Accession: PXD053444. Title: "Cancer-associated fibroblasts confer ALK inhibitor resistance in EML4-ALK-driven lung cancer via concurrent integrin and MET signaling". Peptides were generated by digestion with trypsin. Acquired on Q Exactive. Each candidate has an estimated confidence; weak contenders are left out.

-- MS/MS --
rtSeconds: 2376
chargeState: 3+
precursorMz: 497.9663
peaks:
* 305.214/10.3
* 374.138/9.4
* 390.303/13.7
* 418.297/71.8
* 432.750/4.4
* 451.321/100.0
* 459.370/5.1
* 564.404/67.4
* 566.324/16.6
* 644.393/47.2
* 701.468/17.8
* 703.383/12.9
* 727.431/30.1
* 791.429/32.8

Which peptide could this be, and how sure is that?
(tmtpro)-IPEM(ox)HLK(tmtpro) (0.99)

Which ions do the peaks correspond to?
- 451.321: y1
- 418.297: b1
- 564.404: y2
- 644.393: b3
- 791.429: b4
- 727.431: b4-CH4SO
- 701.468: y3
- 390.303: a1
- 305.214: whole tag
- 374.138: internal PEM(ox)

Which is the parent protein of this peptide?
Neuroblast differentiation-associated protein AHNAK (AHNAK, Q09666), residues 3735 to 3741.

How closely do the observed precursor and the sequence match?
The calculated m/z comes out at 497.9665, for an error of -0.4 ppm.

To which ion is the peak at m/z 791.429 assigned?
The ion observed at m/z 791.429 is b4. It represents the first 4 residues (IPEM), charge 1+.

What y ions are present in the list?
y1, y2 and y3.